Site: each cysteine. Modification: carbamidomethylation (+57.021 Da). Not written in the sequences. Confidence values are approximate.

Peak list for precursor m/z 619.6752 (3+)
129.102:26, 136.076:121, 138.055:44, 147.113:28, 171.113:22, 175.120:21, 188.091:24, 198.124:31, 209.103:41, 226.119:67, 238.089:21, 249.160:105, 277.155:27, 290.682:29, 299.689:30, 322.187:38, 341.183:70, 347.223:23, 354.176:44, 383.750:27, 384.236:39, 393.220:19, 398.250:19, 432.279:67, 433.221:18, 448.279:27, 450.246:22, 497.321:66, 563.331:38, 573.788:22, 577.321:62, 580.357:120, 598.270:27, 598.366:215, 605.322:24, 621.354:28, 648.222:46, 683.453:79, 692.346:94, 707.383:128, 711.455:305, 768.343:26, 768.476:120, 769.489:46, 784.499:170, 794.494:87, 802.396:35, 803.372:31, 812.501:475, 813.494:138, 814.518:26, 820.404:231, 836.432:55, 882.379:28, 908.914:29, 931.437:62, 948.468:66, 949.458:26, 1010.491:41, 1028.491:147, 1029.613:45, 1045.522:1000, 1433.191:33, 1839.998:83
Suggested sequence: RQVITLTPQQDESTLK
Probability: 99%
Other possibilities: n/a
Modified residues: none
Molecular formula: C79H137N23O28
Theoretical neutral mass: 1856.0003 Da
Error: +1.8 ppm
Matched intensity: 67%
Backbone bonds with an ion: 11 of 15
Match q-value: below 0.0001
Order not shown by the fragments: R1-V3, S13-L15
Peak identities:
y1-18: 129.102
y1: 147.113
PQ-28 internal: 198.124
PQ internal: 226.119
b4(2+): 249.160
b5-18(2+): 290.682
b5(2+): 299.689
b6-18(2+): 347.223
PQQ internal: 354.176
b3: 384.236
y4: 448.279
b4: 497.321
y10(2+): 573.788
y5: 577.321
b5-18: 580.357
b5: 598.366
a6: 683.453
y6: 692.346
b6: 711.455
b7-18: 794.494
y7-18: 802.396
y7-17: 803.372
b7: 812.501
y7: 820.404
y8-17: 931.437
y8: 948.468
y9-17: 1028.491
y9: 1045.522
Probably mixed in: YLEENREKDGVNSTESGLQFR [z=4] - y1 175.120, b2 277.155, y2 322.187, y3 450.246, y4 563.331, y6 707.383, y7 836.432

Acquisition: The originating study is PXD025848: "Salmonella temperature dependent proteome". Organism: Salmonella enterica subsp. enterica serovar Typhimurium str. 14028S. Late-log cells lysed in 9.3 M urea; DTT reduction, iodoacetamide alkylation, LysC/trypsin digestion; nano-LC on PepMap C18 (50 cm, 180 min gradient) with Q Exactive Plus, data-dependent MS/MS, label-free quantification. Experimental condition: strain: 14028s (NCTC 12023); genotype: wild type; material: whole cell lysate; treatment: growth temperature 20 °C; medium: LB medium. Proteins were cut into peptides with trypsin.